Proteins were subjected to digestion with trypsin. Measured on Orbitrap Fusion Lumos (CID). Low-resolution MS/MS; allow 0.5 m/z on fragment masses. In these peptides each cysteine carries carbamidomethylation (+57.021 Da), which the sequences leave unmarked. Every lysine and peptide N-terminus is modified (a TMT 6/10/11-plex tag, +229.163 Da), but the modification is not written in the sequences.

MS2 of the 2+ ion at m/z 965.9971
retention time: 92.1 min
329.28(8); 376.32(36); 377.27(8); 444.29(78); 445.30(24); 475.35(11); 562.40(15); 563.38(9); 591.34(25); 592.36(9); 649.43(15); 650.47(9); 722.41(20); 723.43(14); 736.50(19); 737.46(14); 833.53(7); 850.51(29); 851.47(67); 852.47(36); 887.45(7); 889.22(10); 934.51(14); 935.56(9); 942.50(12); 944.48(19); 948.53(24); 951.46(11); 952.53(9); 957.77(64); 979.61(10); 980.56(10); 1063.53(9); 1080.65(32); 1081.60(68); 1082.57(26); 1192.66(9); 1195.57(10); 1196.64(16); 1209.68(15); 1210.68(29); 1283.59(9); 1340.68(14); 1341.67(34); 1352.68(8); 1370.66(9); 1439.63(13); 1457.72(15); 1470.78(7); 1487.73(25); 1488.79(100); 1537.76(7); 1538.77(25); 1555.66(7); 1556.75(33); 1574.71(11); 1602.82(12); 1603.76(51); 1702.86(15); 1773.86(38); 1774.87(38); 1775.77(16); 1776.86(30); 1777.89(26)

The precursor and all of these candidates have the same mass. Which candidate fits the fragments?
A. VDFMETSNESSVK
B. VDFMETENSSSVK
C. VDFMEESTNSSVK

Pick B, VDFMETENSSSVK.

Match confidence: 99%
Labelled peaks:
| m/z | ion |
|---|---|
| 329.28 | b1 |
| 376.32 | y1 |
| 377.27 | y1 isotope |
| 444.29 | b2 |
| 445.30 | b2 isotope |
| 475.35 | y2 |
| 562.40 | y3 |
| 591.34 | b3 |
| 592.36 | b3 isotope |
| 649.43 | y4 |
| 722.41 | b4 |
| 736.50 | y5 |
| 850.51 | y6 |
| 851.47 | b5 |
| 852.47 | b5 isotope |
| 934.51 | b6-H2O |
| 935.56 | b6-H2O isotope |
| 952.53 | b6 |
| 979.61 | y7 |
| 1063.53 | b7-H2O |
| 1080.65 | y8 |
| 1081.60 | b7 |
| 1082.57 | b7 isotope |
| 1192.66 | y9-NH3 |
| 1195.57 | b8 |
| 1209.68 | y9 |
| 1340.68 | y10 |
| 1341.67 | a10 |
| 1352.68 | b10-NH3 |
| 1439.63 | b11-NH3 |
| 1470.78 | y11-NH3 |
| 1487.73 | y11 |
| 1537.76 | b12-H2O |
| 1538.77 | b12-NH3 |
| 1555.66 | b12 |
| 1602.82 | y12 |